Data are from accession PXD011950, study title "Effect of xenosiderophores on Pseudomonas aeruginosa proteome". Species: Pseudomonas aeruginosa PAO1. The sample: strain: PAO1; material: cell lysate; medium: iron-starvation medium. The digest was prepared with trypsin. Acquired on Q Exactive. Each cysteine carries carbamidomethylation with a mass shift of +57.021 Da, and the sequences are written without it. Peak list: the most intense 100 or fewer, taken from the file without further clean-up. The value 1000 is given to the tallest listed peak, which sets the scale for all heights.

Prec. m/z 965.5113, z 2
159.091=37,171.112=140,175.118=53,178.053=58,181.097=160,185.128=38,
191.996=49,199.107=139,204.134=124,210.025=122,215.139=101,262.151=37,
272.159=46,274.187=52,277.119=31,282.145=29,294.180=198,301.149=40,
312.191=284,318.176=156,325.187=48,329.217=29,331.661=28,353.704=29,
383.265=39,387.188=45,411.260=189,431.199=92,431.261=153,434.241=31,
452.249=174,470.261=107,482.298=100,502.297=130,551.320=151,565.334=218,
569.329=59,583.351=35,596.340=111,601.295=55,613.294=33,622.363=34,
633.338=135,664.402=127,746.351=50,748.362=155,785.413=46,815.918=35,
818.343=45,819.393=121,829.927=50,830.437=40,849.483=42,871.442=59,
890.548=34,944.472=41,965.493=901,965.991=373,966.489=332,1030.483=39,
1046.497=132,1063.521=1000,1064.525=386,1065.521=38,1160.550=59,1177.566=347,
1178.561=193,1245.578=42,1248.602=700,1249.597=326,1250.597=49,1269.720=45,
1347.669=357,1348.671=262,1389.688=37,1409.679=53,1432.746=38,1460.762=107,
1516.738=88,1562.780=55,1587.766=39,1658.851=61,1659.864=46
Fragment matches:
204.134: y2 +GK
318.176: y3 +N
431.261: y4 +L
502.297: y5 +A
633.338: y6 +M
748.362: y7 +D
1063.521: y10 +PFA
1177.566: y11 +N
1248.602: y12 +A
1347.669: y13 +V
1460.762: y14 +L
1658.851: y16 +PT
829.927: y16^2
171.112: b2 +IG
272.159: b3 +T
470.261: b5 +PT
301.149: y3-17
1046.497: y10-17
871.442: y17-18^2
452.249: b5-18
565.334: b6-18
664.402: b7-18
849.483: b9-18
181.097: internal TP-18
185.128: internal AL
199.107: internal TP
215.139: internal TL
294.180: internal PTL-18
312.191: internal PTL
411.260: internal PTLV
482.298: internal PTLVA
596.340: internal PTLVAN
1064.525: y10 iso1
1065.521: y10 iso2
1178.561: y11 iso1
1249.597: y12 iso1
1250.597: y12 iso2
1348.671: y13 iso1
1659.864: y16 iso1
Sequence: IGTPTLVANPFADMALNGK (99%)
PTMs: none | Precursor mass error: +2.6 ppm | Share of listed intensity explained: 66% | Backbone bonds with an ion: 13 of 18 | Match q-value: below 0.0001 | Protein's organism: Pseudomonas aeruginosa | Neutral mass: 1929.008 Da | Order taken from the database: I1-G2, P4-T5, P10-A12, G18-K19